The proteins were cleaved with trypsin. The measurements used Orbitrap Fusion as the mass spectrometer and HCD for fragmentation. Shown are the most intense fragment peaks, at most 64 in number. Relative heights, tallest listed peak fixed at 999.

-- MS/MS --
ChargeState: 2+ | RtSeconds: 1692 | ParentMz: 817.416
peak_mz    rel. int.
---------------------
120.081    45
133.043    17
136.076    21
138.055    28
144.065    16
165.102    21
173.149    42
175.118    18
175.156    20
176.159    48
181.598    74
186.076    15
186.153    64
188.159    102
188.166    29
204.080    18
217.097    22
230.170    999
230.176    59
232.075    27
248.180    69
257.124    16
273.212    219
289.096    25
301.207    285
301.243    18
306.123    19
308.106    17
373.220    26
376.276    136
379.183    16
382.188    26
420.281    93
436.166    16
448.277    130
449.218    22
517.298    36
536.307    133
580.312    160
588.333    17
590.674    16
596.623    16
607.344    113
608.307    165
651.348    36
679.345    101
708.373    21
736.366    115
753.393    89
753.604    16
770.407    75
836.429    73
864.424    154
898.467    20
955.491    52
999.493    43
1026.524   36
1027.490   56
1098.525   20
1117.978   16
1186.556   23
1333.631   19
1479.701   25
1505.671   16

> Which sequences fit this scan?
[+229.1629]-AFC[+57.0215]AGQYAC[+57.0215]K[+229.1629]
Conf.: secure

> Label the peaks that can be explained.
immonium F 120.081, immonium C(cam) 133.043, immonium Y 136.076, int C[+57.0215]A-CO 204.080, cleaved tag 230.170, int C[+57.0215]A 232.075, int AGQ 257.124, a_1 273.212, int C[+57.0215]AG 289.096, b_1 301.207, int FC[+57.0215] 308.106, y_1 376.276, a_2 420.281, int FC[+57.0215]AG 436.166, b_2 448.277, y_2 536.307, a_3 580.312, y_3 607.344, b_3 608.307, a_4 651.348, b_4 679.345, a_5 708.373, b_5 736.366, y_4 770.407, a_6 836.429, b_6 864.424, y_5 898.467, y_6 955.491, a_7 999.493, y_7 1026.524, b_7 1027.490, b_8 1098.525, y_8 1186.556, y_9 1333.631